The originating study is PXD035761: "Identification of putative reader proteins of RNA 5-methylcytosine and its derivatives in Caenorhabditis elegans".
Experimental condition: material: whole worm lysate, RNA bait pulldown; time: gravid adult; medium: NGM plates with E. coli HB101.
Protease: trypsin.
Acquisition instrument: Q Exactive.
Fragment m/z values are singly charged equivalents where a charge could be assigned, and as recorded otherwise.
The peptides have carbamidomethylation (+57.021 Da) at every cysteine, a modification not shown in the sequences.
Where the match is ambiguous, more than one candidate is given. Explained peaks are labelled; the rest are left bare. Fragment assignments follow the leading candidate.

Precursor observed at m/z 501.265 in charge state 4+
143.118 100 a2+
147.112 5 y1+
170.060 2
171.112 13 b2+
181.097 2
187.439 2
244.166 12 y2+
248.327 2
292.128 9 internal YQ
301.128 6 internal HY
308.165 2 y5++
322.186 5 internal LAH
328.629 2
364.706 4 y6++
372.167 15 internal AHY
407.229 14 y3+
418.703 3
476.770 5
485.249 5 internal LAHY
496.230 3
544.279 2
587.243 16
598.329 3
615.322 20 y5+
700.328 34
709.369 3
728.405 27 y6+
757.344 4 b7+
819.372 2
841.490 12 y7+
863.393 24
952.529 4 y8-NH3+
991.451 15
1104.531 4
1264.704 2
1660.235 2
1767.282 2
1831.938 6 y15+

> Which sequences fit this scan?
GLDERGEIYQLLAHYPK, very high, 99%

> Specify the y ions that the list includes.
y1, y2, y3, y5, y6, y7 and y15.